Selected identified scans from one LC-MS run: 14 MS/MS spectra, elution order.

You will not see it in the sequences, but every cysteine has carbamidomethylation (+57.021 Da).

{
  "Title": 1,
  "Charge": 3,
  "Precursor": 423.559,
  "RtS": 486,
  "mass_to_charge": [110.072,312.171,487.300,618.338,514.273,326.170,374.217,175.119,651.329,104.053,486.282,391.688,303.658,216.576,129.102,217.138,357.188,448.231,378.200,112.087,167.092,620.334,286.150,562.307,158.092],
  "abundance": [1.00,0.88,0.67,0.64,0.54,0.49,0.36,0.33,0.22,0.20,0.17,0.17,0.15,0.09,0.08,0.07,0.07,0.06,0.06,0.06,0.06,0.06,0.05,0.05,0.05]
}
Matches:
  RATQGHMIAQR (99%)
PTMs: none; Formula: C51H89N21O15S; Share of listed intensity explained: 89%
Peaks accounted for: 104.05 [M immonium], 110.07 [H immonium], 112.09 [R-NH3 immonium], 158.09 [y1-NH3], 175.12 [y1], 286.15 [y2-NH3], 312.17 [b3-NH3], 326.17 [b6^2+], 357.19 [y3-NH3], 374.22 [y3], 378.20 [y6^2+], 391.69 [b7^2+], 448.23 [b8^2+], 487.30 [y4], 514.27 [b5], 618.34 [y5], 651.33 [b6]

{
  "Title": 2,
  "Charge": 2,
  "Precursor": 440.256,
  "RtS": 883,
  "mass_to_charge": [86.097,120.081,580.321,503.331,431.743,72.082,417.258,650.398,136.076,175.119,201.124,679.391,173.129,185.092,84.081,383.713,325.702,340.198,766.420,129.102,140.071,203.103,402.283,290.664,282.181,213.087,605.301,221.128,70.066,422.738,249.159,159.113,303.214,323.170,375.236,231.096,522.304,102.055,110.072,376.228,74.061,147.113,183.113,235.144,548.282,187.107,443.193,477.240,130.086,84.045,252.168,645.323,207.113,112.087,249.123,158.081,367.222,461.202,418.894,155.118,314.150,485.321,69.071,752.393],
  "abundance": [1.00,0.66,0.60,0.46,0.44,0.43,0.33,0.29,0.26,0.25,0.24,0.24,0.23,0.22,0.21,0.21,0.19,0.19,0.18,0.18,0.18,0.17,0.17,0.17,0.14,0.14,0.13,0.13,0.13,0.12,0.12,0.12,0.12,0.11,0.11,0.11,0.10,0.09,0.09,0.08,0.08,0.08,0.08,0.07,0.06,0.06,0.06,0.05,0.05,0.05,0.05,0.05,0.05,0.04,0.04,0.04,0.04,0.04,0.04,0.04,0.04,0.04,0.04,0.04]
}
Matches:
  ISVYGGKR (99%)
PTMs: none; Formula: C39H66N12O11; Share of listed intensity explained: 52%
Peaks accounted for: 72.08 [V immonium], 84.08 [K-NH3 immonium], 86.10 [L/I immonium], 112.09 [R-NH3 immonium], 136.08 [Y immonium], 159.11 [int SV-CO], 173.13 [a2], 175.12 [y1], 183.11 [b2-H2O], 187.11 [int SV], 201.12 [b2], 282.18 [b3-H2O], 290.66 [y5^2+], 303.21 [y2], 340.20 [y6^2+], 383.71 [y7^2+], 417.26 [y4], 431.74 [parent-NH3^2+], 580.32 [y5], 679.39 [y6], 766.42 [y7]

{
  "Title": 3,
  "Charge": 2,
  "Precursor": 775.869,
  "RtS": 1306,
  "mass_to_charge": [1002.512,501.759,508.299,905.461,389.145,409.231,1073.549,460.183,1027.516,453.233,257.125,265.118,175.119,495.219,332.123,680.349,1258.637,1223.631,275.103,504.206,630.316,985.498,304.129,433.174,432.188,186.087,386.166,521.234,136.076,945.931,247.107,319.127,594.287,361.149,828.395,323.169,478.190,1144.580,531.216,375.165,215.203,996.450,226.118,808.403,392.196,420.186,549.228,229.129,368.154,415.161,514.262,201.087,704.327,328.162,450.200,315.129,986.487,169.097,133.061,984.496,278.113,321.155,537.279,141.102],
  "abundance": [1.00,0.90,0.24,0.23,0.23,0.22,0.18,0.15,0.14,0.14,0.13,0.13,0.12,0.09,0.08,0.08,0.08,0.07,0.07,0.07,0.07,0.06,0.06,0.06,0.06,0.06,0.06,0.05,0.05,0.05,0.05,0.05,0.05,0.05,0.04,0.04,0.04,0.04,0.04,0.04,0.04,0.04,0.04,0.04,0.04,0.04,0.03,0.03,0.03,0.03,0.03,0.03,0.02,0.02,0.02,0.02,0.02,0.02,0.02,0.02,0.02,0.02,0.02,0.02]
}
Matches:
  EYGGAAPPQGDVPHR (99%)
PTMs: none; Formula: C67H99N21O22; Share of listed intensity explained: 77%
Peaks accounted for: 136.08 [Y immonium], 141.10 [int AP-CO], 169.10 [int AP], 175.12 [y1], 186.09 [int QG], 226.12 [int PQ], 257.13 [int GGAA], 265.12 [a2], 275.10 [b2-H2O], 278.11 [int YGG], 323.17 [int PPQ], 332.12 [b3-H2O], 389.15 [b4-H2O], 409.23 [y3], 450.20 [a5], 453.23 [y8^2+], 460.18 [b5-H2O], 478.19 [b5], 495.22 [int PPQGD], 501.76 [y9^2+], 508.30 [y4], 521.23 [a6], 531.22 [b6-H2O], 537.28 [y10^2+], 549.23 [b6], 594.29 [int PPQGDV], 680.35 [y6], 808.40 [y7], 905.46 [y8], 984.50 [y9-H2O], 1002.51 [y9], 1073.55 [y10], 1144.58 [y11], 1258.64 [y13]

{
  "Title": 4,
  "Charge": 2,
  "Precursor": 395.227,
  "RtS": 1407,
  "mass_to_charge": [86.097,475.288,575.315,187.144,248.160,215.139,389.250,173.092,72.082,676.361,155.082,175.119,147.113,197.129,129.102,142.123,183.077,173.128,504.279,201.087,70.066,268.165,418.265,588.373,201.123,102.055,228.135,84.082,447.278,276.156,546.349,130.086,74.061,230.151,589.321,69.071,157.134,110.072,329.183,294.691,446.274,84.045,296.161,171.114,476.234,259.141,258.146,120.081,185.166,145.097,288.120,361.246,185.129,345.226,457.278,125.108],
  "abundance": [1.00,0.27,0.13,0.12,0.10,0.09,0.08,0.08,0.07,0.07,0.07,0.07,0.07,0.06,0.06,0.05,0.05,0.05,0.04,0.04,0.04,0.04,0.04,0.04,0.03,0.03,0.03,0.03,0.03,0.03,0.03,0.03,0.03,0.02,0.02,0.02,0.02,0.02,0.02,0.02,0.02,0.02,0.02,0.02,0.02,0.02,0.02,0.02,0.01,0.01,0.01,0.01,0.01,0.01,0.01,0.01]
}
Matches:
  ITADLTR (99%)
PTMs: none; Formula: C33H60N10O12; Share of listed intensity explained: 56%
Peaks accounted for: 74.06 [T immonium], 86.10 [L/I immonium], 145.10 [int TA-CO], 155.08 [int TA-H2O], 173.09 [int TA], 175.12 [y1], 187.14 [a2], 197.13 [b2-H2O], 215.14 [b2], 259.14 [y2-NH3], 268.17 [b3-H2O], 288.12 [int TAD], 389.25 [y3], 504.28 [y4], 575.32 [y5], 676.36 [y6]

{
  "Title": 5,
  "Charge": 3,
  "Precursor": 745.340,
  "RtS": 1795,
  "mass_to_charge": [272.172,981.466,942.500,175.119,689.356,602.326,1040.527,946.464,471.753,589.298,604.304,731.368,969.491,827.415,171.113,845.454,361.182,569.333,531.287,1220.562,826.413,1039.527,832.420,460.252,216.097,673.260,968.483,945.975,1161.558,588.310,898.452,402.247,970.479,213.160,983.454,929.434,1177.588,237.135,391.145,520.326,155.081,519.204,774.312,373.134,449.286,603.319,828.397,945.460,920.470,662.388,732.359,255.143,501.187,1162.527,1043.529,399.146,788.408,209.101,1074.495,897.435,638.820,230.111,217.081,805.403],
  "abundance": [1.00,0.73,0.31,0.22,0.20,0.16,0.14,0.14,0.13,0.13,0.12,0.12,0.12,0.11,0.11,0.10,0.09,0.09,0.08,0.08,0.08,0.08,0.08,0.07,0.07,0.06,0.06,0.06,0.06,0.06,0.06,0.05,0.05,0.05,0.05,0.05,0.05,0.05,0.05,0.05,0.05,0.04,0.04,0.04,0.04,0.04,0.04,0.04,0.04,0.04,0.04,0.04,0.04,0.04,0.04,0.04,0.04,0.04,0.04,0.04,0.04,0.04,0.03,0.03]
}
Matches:
  AVADETASQEASQNTEAAVADR (90%)
PTMs: none; Formula: C88H144N28O40; Share of listed intensity explained: 19%
Peaks accounted for: 171.11 [b2], 175.12 [y1], 361.18 [y3], 460.25 [y4], 531.29 [y5], 602.33 [y6], 731.37 [y7], 832.42 [y8], 929.43 [y9-NH3], 946.46 [y9], 1161.56 [y11]
Looks chimeric with: LVVHAAAPCPPEVK, 2+, precursor 744.41. Ions: 213.16 [b2], 449.29 [b4], 520.33 [b5], 569.33 [y5], 826.41 [y7], 968.48 [y9], 1039.53 [y10]

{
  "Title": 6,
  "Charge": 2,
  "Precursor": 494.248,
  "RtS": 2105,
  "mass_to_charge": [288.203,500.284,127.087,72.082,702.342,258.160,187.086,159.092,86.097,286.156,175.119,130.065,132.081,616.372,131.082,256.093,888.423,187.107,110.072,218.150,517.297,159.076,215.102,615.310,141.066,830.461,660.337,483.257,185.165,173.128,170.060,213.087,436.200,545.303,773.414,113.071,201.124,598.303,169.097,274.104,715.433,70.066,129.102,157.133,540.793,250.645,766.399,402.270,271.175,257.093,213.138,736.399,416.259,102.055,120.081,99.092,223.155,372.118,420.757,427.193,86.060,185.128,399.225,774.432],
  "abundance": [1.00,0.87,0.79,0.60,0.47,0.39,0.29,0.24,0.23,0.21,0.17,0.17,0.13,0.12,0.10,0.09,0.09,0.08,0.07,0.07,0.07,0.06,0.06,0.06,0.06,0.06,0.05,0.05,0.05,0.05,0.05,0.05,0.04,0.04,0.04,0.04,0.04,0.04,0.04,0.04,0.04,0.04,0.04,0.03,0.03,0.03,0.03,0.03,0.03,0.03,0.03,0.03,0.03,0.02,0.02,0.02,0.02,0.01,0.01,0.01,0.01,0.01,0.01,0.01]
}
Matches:
  VWSDPDLR (99%)
PTMs: none; Formula: C44H66N12O14; Share of listed intensity explained: 59%
Peaks accounted for: 70.07 [P immonium], 72.08 [V immonium], 86.10 [L/I immonium], 159.09 [W immonium], 175.12 [y1], 213.09 [int DP], 250.65 [y4^2+], 258.16 [a2], 271.18 [y2-NH3], 286.16 [b2], 288.20 [y2], 436.20 [y7-NH3^2+], 483.26 [y4-NH3], 500.28 [y4], 615.31 [y5], 702.34 [y6], 888.42 [y7]
Looks chimeric with: GTDVVDAIAK, 2+, precursor 494.77. Ions: 159.08 [b2], 218.15 [y2], 274.10 [b3], 402.27 [y4], 517.30 [y5], 715.43 [y7], 830.46 [y8]

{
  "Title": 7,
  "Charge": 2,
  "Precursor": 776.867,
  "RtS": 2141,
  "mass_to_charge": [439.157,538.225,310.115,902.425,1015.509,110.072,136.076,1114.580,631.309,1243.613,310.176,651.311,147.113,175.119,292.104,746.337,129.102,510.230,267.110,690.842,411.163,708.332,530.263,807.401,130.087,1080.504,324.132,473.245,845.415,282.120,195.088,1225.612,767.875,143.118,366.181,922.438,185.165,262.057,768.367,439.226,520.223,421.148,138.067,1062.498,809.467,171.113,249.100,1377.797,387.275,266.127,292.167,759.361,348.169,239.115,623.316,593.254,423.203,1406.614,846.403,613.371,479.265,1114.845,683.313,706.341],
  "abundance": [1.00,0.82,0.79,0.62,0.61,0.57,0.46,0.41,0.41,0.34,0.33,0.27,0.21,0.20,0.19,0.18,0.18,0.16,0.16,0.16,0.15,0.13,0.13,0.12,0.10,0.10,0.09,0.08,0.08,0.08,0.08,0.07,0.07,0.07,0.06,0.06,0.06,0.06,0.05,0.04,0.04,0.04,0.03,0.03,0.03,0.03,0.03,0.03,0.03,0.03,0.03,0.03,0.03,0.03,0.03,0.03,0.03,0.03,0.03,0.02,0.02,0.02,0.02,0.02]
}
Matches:
  DGHEVIGVDTGYYK (99%)
PTMs: none; Formula: C69H101N17O24; Share of listed intensity explained: 89%
Peaks accounted for: 110.07 [H immonium], 129.10 [y1-H2O], 130.09 [y1-NH3], 136.08 [Y immonium], 143.12 [int IG-CO], 147.11 [y1], 171.11 [int IG], 195.09 [int GH], 239.12 [int HE-CO], 249.10 [int HE-H2O], 267.11 [int HE], 282.12 [a3], 292.10 [b3-H2O], 292.17 [y2-H2O], 310.12 [b3], 310.18 [y2], 324.13 [int GHE], 411.16 [a4], 421.15 [b4-H2O], 423.20 [y7^2+], 439.16 [b4], 473.25 [y3], 479.27 [int HEVI], 510.23 [a5], 530.26 [y4], 538.23 [b5], 623.32 [a6], 631.31 [y5], 651.31 [b6], 690.84 [y12^2+], 708.33 [b7], 746.34 [y6], 807.40 [b8], 902.43 [y8], 1015.51 [y9], 1080.50 [b11], 1114.58 [y10], 1225.61 [y11-H2O], 1243.61 [y11], 1406.61 [b13]

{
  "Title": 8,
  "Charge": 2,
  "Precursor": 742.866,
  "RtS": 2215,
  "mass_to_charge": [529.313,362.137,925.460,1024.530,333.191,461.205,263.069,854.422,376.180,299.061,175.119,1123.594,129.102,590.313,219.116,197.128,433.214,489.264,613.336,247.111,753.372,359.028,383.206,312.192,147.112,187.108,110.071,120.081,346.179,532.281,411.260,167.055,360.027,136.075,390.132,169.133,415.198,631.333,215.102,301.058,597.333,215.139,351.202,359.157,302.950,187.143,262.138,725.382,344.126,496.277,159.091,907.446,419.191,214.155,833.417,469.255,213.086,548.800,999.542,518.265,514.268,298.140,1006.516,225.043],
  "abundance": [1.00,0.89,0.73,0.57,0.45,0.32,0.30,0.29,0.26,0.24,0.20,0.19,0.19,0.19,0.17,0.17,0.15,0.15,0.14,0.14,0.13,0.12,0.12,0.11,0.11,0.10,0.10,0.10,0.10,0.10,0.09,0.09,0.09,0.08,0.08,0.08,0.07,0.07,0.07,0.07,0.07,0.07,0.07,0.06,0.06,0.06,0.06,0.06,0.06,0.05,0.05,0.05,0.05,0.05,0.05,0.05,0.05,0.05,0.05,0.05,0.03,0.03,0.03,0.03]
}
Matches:
  VDM[Oxidation]VVATYTINDK (99%)
PTMs: oxidation on M3; Formula: C64H105N15O23S; Share of listed intensity explained: 57%
Peaks accounted for: 129.10 [y1-H2O], 136.08 [Y immonium], 147.11 [y1], 187.11 [a2], 187.14 [int TI-CO], 197.13 [int TI-H2O], 215.10 [b2], 215.14 [int TI], 219.12 [int M[Oxidation]V-CO], 247.11 [int M[Oxidation]V], 262.14 [y2], 263.07 [int DM[Oxidation]], 298.14 [b3-CH4SO], 344.13 [b3-H2O], 346.18 [int M[Oxidation]VV], 359.16 [y3-NH3], 362.14 [b3], 376.18 [y3], 461.21 [b4], 489.26 [y4], 496.28 [b5-CH4SO], 590.31 [y5], 753.37 [y6], 854.42 [y7], 907.45 [y8-H2O], 925.46 [y8], 1006.52 [y9-H2O], 1024.53 [y9], 1123.59 [y10]

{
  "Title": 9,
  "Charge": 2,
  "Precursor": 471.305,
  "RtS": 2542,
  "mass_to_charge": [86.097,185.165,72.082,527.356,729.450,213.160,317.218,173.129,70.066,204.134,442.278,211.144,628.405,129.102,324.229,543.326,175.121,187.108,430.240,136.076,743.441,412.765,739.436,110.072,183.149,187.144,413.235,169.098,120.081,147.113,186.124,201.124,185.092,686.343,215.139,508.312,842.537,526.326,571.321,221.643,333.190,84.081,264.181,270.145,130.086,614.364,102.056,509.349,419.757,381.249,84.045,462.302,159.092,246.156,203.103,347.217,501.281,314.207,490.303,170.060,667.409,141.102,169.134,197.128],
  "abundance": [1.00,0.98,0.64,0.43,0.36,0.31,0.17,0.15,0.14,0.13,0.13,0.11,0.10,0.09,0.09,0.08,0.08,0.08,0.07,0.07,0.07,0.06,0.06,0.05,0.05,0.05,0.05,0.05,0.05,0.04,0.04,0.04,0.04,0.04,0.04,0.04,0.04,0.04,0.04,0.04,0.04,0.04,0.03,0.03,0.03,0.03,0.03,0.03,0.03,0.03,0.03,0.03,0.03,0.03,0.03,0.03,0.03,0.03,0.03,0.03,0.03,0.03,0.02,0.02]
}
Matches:
  VLTTPLLGK (99%)
PTMs: none; Formula: C44H80N10O12; Share of listed intensity explained: 77%
Peaks accounted for: 70.07 [P immonium], 72.08 [V immonium], 84.08 [K-NH3 immonium], 86.10 [L/I immonium], 129.10 [y1-H2O], 130.09 [y1-NH3], 147.11 [y1], 183.15 [int PL-CO], 185.09 [int TT-H2O], 185.17 [a2], 186.12 [y2-H2O], 187.11 [y2-NH3], 187.14 [int LT-CO], 197.13 [int LT-H2O], 203.10 [int TT], 204.13 [y2], 211.14 [int PL], 213.16 [b2], 215.14 [int LT], 264.18 [y5^2+], 314.21 [b3], 317.22 [y3], 324.23 [int PLL], 381.25 [int PLLG], 412.77 [y8-H2O^2+], 462.30 [parent-H2O^2+], 527.36 [y5], 628.41 [y6], 729.45 [y7], 842.54 [y8]

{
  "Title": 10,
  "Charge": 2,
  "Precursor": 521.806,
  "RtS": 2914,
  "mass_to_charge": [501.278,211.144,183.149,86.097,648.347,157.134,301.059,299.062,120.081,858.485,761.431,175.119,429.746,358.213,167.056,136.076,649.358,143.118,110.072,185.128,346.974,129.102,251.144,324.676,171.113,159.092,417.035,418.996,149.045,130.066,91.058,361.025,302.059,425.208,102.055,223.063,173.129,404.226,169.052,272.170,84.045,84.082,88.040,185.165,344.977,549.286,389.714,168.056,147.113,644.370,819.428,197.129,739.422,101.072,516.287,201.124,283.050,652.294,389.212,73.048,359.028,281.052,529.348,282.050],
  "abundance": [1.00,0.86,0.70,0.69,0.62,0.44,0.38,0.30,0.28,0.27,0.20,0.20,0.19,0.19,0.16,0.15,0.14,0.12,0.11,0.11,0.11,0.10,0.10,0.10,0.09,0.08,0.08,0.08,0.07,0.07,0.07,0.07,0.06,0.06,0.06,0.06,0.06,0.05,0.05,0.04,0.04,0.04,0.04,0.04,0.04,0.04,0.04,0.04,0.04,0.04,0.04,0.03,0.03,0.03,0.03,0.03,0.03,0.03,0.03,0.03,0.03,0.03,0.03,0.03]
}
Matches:
  AIPLFPGATR (99%)
PTMs: none; Formula: C49H79N13O12; Share of listed intensity explained: 64%
Peaks accounted for: 86.10 [L/I immonium], 120.08 [F immonium], 157.13 [a2], 175.12 [y1], 183.15 [int IP-CO], 185.13 [b2], 211.14 [int IP], 251.14 [y5^2+], 324.68 [y6^2+], 358.21 [int PLF], 404.23 [y4], 429.75 [y8^2+], 501.28 [y5], 648.35 [y6], 761.43 [y7], 858.49 [y8]

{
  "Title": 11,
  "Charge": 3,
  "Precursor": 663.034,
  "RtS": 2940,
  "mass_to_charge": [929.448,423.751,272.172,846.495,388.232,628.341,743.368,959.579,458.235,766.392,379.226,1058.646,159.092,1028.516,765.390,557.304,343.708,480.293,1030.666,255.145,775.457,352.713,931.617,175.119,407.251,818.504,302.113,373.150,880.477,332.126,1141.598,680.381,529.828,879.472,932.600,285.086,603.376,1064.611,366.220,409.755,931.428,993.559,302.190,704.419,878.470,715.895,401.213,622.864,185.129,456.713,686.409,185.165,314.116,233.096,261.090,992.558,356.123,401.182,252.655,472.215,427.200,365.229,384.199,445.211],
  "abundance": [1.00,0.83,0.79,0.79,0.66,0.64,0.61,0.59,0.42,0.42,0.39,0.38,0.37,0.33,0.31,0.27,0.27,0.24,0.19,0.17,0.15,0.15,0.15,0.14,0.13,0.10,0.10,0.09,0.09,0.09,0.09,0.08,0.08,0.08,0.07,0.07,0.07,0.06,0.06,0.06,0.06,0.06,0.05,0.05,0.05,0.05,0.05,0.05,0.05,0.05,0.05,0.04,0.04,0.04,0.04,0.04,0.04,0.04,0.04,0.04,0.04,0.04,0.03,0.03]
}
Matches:
  RHLPVTAALVWDAVGEPR (99%)
PTMs: none; Formula: C90H143N27O24; Share of listed intensity explained: 83%
Peaks accounted for: 159.09 [W immonium], 175.12 [y1], 185.13 [int AL], 252.66 [b4^2+], 255.15 [y2-NH3], 272.17 [y2], 302.11 [int WD], 302.19 [b5^2+], 343.71 [b6-H2O^2+], 352.71 [b6^2+], 373.15 [int WDA], 379.23 [b7-H2O^2+], 388.23 [b7^2+], 401.18 [int VWD], 401.21 [y3], 407.25 [b3], 423.75 [b8^2+], 456.71 [y8-NH3^2+], 458.24 [y4], 472.22 [int VWDA], 480.29 [b9^2+], 529.83 [b10^2+], 557.30 [y5], 603.38 [b5], 622.86 [b11^2+], 628.34 [y6], 680.38 [b12^2+], 686.41 [b6-H2O], 704.42 [b6], 715.90 [b13^2+], 743.37 [y7], 775.46 [b7], 818.50 [a8], 846.50 [b8], 929.45 [y8], 959.58 [b9], 1028.52 [y9], 1058.65 [b10], 1141.60 [y10]

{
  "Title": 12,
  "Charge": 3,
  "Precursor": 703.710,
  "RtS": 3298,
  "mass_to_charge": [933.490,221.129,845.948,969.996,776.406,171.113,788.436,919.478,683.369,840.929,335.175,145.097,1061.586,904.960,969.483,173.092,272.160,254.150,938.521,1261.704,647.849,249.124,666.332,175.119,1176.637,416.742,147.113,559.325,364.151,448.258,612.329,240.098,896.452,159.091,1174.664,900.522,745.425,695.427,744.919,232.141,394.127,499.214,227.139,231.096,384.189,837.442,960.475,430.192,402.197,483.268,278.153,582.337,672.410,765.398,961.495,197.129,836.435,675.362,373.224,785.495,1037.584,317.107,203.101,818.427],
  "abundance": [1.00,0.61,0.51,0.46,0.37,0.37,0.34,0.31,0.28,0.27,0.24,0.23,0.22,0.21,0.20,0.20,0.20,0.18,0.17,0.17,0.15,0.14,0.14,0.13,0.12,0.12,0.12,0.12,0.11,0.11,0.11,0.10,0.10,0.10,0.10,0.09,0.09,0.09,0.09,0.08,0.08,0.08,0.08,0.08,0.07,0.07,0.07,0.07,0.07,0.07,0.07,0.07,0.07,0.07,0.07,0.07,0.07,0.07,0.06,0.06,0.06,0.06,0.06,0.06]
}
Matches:
  GITFDSGGLSLKPAVSMIGMK (99%)
PTMs: none; Formula: C93H157N23O28S2; Share of listed intensity explained: 58%
Peaks accounted for: 147.11 [y1], 171.11 [b2], 221.13 [int TF-CO], 249.12 [int TF], 254.15 [b3-H2O], 272.16 [b3], 278.15 [y2], 317.11 [int DSGG], 335.18 [y3], 364.15 [int TFD], 448.26 [y4], 666.33 [y6], 744.92 [y15^2+], 745.43 [y15^2+ isotope], 765.40 [y7], 788.44 [y16^2+], 818.43 [y8-H2O], 836.44 [y8], 837.44 [y17-NH3^2+], 845.95 [y17^2+], 919.48 [y18^2+], 933.49 [y9], 961.50 [y19-NH3^2+], 970.00 [y19^2+], 1061.59 [y10], 1174.66 [y11], 1176.64 [b12], 1261.70 [y12]

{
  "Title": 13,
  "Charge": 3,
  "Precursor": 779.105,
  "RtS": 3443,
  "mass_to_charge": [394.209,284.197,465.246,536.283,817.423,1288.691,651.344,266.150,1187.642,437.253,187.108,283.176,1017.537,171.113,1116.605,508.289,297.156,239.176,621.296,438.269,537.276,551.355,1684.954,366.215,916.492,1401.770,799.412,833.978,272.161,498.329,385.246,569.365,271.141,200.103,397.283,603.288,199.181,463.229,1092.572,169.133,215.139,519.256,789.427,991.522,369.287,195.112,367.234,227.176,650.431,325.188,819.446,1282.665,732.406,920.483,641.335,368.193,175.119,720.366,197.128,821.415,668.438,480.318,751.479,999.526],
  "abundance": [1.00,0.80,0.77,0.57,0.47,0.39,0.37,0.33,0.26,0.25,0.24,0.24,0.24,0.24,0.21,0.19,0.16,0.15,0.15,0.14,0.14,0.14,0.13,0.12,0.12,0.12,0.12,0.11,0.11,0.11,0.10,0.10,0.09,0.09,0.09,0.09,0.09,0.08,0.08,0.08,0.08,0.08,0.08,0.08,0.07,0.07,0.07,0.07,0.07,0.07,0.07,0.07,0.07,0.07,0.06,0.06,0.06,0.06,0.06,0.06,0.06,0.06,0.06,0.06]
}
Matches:
  GLLLTAVTVPHLDGTPVPPAQAAP (90%)
PTMs: none; Formula: C107H175N27O31; Share of listed intensity explained: 56%
Peaks accounted for: 171.11 [b2], 187.11 [y2], 266.15 [int PPA], 271.14 [int AQA], 272.16 [int TAV], 284.20 [b3], 297.16 [int PAQ], 368.19 [y4-H2O], 369.29 [a4], 385.25 [int LTAV], 394.21 [int PPAQ], 397.28 [b4], 463.23 [int PHLD], 465.25 [int PPAQA], 480.32 [b5-H2O], 498.33 [b5], 536.28 [int PPAQAA], 551.36 [b6-H2O], 569.37 [b6], 621.30 [int PHLDGT], 650.43 [b7-H2O], 651.34 [y7], 668.44 [b7], 751.48 [b8-H2O], 833.98 [b17-H2O^2+], 1684.95 [b17]

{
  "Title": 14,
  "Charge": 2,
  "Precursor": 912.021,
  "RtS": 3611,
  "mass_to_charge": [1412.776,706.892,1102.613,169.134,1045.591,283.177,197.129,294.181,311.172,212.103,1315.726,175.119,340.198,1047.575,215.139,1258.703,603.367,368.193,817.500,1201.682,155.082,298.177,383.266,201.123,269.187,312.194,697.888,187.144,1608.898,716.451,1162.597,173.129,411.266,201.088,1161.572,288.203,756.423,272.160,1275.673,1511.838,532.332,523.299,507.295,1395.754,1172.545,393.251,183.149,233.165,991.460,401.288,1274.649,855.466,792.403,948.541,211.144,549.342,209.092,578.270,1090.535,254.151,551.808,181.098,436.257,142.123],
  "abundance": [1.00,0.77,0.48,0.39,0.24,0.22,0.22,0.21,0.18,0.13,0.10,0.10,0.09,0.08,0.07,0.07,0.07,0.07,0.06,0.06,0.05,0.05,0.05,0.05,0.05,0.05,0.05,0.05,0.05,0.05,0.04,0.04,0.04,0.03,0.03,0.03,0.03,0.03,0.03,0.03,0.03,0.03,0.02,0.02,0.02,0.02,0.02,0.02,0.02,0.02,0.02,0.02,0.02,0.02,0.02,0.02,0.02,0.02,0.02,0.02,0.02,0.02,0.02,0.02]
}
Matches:
  LTPVPGGVGPMTIAMLLR (99%)
PTMs: none; Formula: C82H143N21O21S2; Share of listed intensity explained: 75%
Peaks accounted for: 155.08 [int PG], 175.12 [y1], 187.14 [a2], 197.13 [b2-H2O], 212.10 [int PGG], 215.14 [b2], 254.15 [int VPG], 288.20 [y2], 294.18 [b3-H2O], 298.18 [int TPV], 311.17 [int VPGG], 312.19 [b3], 368.19 [int PGGVG], 393.25 [b4-H2O], 401.29 [y3], 507.30 [int PVPGGV], 523.30 [y9^2+], 532.33 [y4], 551.81 [y10^2+], 603.37 [y5], 697.89 [y14-H2O^2+], 706.89 [y14^2+], 716.45 [y6], 756.42 [y15^2+], 817.50 [y7], 948.54 [y8], 1045.59 [y9], 1102.61 [y10], 1201.68 [y11], 1258.70 [y12], 1315.73 [y13], 1395.75 [y14-NH3], 1412.78 [y14], 1511.84 [y15], 1608.90 [y16]

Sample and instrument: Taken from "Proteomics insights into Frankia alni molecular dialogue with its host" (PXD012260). Material from Frankia alni ACN14a was analysed. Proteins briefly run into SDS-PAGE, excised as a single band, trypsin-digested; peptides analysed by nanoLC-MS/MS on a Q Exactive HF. Experimental condition: strain: ACN14a. Protease: trypsin.